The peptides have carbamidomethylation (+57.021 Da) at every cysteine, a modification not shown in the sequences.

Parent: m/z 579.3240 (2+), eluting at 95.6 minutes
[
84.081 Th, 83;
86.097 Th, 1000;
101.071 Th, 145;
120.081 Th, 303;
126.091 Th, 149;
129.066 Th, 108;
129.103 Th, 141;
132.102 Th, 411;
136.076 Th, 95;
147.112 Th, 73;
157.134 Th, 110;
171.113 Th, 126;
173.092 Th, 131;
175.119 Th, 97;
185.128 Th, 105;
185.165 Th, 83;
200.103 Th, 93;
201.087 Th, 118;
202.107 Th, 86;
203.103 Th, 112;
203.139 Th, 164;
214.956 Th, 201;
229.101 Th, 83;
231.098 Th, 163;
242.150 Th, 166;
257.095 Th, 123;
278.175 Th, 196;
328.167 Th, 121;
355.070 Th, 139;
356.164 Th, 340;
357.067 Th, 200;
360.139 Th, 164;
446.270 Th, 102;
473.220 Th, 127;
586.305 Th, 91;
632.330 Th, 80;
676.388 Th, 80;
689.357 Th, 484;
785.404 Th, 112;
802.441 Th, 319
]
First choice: TEELLAQLGAL
How sure: 0.99
Mods: none
Elemental formula: C51H88N12O18
Explained intensity: 39%
Bonds covered: 7 of 10
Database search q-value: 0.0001
From protein: Similar to chromatin modifying protein 2B (Esi_0024_0101, D8LJ70)
Taxon: Ectocarpus siliculosus
Precursor neutral mass: 1156.633 Da
Stretches of unproven order: T1-E2, A6-Q7, L8-G9
Fragment ions: y1 (132.102), y2 (203.139), b2 (231.098), b3 (360.139), b4 (473.220), b5 (586.305), b7 (785.404), y2-H2O (185.128), y3-H2O (242.150), a2 (203.103), imm L/I (86.097), imm Q (101.071)

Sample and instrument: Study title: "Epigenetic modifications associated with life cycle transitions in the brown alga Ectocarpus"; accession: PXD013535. Derived from Ectocarpus siliculosus. Sample details: strain: Ec32; material: histones from isolated nuclei; extract: acid-extracted histones, SDS-PAGE gel band, protease digest. The proteins had been digested by trypsin. MS/MS on Q Exactive HF-X, fragmentation by HCD.